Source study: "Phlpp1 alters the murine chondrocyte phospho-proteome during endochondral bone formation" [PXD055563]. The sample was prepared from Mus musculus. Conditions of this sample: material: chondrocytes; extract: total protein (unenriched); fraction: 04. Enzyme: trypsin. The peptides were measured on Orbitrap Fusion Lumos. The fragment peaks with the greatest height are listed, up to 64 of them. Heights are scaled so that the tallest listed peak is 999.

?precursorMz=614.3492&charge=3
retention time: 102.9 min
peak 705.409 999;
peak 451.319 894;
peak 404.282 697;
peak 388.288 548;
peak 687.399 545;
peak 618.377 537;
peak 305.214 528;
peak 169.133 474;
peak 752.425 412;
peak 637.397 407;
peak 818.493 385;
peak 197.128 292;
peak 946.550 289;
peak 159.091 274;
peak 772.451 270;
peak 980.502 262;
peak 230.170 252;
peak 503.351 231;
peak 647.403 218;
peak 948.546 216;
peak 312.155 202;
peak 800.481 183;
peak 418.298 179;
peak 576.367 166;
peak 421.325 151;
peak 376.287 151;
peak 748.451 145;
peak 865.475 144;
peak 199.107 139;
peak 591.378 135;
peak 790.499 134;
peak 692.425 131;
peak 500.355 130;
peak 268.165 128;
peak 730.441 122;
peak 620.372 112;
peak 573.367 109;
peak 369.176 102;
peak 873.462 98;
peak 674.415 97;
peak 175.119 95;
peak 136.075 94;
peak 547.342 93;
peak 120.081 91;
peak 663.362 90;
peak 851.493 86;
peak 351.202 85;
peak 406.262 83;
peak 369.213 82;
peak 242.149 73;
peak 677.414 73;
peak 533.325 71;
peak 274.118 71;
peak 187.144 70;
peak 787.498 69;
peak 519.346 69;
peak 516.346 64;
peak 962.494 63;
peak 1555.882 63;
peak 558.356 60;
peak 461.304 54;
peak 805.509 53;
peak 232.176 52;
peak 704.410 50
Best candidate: (+304.21)-TLGATIDSYDVIIR (probable)
Mods: a TMTpro tag on the N-terminus | Share of listed intensity explained: 16% | Cleavages seen: 9 of 13 | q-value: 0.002 | Source protein: Type 2 lactosamine alpha-2,3-sialyltransferase (St3gal6, Q8VIB3) | Location: 131-144 | Organism: Mus musculus | Neutral mass: 1840.026 Da | Stretches of unproven order: S8-D10, V11-I13
Peak labels: 305.214 -> intact tag; 980.502 -> y8; 647.403 -> b4; 576.367 -> b3; 748.451 -> b5; 865.475 -> y7; 500.355 -> y4; 730.441 -> b5-H2O; 175.119 -> y1; 136.075 -> imm Y; 406.262 -> b1; 519.346 -> b2; 962.494 -> y8-H2O; 558.356 -> b3-H2O